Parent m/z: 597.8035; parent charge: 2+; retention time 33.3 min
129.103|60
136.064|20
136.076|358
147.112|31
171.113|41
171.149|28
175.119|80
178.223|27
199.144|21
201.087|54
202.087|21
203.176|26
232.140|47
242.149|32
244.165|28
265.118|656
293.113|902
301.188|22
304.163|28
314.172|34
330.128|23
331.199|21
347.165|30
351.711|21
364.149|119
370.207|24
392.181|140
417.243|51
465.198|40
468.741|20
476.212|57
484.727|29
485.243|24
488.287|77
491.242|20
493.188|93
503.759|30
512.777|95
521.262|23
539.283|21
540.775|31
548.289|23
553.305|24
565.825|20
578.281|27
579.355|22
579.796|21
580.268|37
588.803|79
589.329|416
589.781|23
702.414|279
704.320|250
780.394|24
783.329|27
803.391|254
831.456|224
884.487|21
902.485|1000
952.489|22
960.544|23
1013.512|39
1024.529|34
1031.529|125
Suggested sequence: YEAEITALER
Confidence in the match: high, 99%
Theoretical neutral mass: 1193.5928 Da
Order not fixed by the main ion series: none
Explained peaks: 136.076 [immonium Y], 175.119 [y1], 201.087 [internal EA], 265.118 [a2], 293.113 [b2], 304.163 [y2], 314.172 [internal AEI], 330.128 [internal EAE], 351.711 [y6²⁺], 364.149 [b3], 417.243 [y3], 465.198 [a4], 488.287 [y4], 493.188 [b4], 588.803 [precursor-H2O²⁺], 589.329 [y5], 702.414 [y6], 831.456 [y7], 884.487 [y8-H2O], 902.485 [y8], 1013.512 [y9-H2O], 1031.529 [y9]

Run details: Conditions of this sample: run type: standard. Fragmentation = HCD. Source: synthetic peptides.